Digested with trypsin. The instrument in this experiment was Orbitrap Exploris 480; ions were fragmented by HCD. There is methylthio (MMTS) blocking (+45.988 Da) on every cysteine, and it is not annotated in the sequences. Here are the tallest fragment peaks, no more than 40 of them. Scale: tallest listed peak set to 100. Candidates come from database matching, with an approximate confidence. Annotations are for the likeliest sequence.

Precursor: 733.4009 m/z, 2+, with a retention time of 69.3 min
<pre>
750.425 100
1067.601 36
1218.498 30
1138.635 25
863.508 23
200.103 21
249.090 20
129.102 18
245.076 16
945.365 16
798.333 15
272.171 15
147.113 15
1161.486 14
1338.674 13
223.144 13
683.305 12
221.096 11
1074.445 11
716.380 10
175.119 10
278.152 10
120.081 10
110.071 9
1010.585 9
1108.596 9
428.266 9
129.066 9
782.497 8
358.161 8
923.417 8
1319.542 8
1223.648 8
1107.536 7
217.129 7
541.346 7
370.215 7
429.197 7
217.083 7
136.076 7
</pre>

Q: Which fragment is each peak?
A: 175.119 y1 +R, 272.171 y2 +P, 428.266 y4 +GV, 750.425 y8, 863.508 y9 +L, 1010.585 y10 +F, 1067.601 y11 +G, 1138.635 y12 +A, 129.066 b2 +GA, 200.103 b3 +A, 120.081 imm F

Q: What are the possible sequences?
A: GAAQAGFLPGPAGVPR - 99%
Looks chimeric with: M(ox)TGSEFDFEEMK/2 at m/z 733.80, with 147.113 y1, 249.090 b2, 278.152 y2, 683.305 y5, 798.333 y6, 1074.445 y8, 1218.498 y10, 1319.542 y11